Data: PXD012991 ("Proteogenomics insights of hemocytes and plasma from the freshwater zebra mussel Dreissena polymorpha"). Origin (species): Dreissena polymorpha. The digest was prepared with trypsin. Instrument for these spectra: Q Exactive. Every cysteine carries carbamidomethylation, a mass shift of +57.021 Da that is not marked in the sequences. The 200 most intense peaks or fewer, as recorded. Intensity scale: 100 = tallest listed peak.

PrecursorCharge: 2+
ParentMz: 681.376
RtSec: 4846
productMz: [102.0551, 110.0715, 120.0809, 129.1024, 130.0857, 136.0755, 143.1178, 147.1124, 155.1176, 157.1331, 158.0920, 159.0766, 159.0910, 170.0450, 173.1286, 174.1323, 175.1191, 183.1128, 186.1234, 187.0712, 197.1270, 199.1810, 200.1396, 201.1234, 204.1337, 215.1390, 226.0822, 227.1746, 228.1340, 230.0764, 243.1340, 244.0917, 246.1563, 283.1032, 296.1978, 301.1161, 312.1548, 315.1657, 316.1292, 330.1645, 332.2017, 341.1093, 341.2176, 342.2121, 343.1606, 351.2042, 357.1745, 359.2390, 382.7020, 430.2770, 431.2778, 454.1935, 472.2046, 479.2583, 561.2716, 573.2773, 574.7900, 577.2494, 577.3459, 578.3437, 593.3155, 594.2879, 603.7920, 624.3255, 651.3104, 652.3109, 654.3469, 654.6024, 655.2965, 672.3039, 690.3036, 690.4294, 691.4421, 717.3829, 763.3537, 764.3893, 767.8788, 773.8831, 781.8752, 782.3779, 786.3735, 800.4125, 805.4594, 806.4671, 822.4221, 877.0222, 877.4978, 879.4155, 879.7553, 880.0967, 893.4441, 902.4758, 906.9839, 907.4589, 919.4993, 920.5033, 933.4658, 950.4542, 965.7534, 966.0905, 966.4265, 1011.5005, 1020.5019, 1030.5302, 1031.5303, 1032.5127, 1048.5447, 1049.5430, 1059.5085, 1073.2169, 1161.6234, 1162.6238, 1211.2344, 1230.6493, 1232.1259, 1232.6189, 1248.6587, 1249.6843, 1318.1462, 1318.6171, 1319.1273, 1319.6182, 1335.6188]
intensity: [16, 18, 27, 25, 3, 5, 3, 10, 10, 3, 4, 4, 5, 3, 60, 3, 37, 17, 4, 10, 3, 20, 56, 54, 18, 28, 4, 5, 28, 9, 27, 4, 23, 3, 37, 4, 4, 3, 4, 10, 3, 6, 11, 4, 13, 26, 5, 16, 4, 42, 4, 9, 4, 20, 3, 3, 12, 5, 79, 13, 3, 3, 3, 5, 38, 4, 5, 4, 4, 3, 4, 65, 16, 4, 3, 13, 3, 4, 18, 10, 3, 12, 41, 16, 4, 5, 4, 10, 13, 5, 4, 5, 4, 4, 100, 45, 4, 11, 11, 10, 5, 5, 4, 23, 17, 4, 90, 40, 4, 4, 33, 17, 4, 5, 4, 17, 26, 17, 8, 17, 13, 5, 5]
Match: LSLENDLFALAR [0.99]
Mods: none | Molecular formula: C61H100N16O19 | Calculated monoisotopic mass: 1360.7351 Da | Matched intensity: 60% | Bond coverage: 11 of 11 | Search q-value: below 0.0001 | Observed mass: 1360.737 Da | Order not fixed by the main ion series: none
Peak labels:
  102.0551 imm. E
  120.0809 imm. F
  158.0920 y1-NH3
  173.1286 a2
  174.1323 a2 iso1
  175.1191 y1
  183.1128 b2-H2O
  201.1234 b2
  215.1390 internal LE-CO
  226.0822 internal EN-H2O
  230.0764 internal ND
  243.1340 internal LE
  244.0917 internal EN
  246.1563 y2
  296.1978 b3-H2O
  312.1548 internal SLE-H2O
  330.1645 internal SLE
  342.2121 y3-NH3
  343.1606 internal NDL
  357.1745 internal LEN
  359.2390 y3
  430.2770 y4
  431.2778 y4 iso1
  472.2046 internal LEND
  577.3459 y5
  578.3437 y5 iso1
  655.2965 b6-NH3
  690.4294 y6
  805.4594 y7
  806.4671 y7 iso1
  902.4758 y8-NH3
  919.4993 y8
  920.5033 y8 iso1
  1030.5302 y9-H2O
  1031.5303 y9-H2O iso1
  1048.5447 y9
  1049.5430 y9 iso1
  1161.6234 y10
  1162.6238 y10 iso1
  1230.6493 y11-H2O
  1248.6587 y11